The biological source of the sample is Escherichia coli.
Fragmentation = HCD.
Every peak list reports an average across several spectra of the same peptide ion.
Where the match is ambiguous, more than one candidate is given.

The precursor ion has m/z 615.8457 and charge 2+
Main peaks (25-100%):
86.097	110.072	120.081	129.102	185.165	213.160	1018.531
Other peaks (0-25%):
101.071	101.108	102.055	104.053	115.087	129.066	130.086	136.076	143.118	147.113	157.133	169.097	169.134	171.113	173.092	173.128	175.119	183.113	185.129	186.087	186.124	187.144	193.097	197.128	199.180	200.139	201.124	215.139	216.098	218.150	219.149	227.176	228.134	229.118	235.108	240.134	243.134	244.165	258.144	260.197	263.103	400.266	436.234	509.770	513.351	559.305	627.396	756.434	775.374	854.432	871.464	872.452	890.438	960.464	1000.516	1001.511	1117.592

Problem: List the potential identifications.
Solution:
1. LVFDENLRPK (99%)

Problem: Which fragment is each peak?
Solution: 86.097 -> imm. L/I; 185.165 -> a2; 1018.531 -> y8; 120.081 -> imm. F; 213.160 -> b2; 129.102 -> y1-18; 871.464 -> y7; 509.770 -> y8(2+); 147.113 -> y1; 872.452 -> y7 iso1; 756.434 -> y6; 102.055 -> imm. E; 130.086 -> y1-17; 244.165 -> y2; 627.396 -> y5; 559.305 -> y9(2+); 263.103 -> FD internal; 400.266 -> y3; 1001.511 -> y8-17; 1117.592 -> y9; 513.351 -> y4; 235.108 -> FD-28 internal; 436.234 -> y7(2+); 854.432 -> y7-17; 1000.516 -> y8-18; 101.108 -> imm. K; 228.134 -> NL internal; 200.139 -> NL-28 internal

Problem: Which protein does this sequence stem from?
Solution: Phenylacetic acid degradation protein PaaY (paaY, P77181), residues 186 to 195.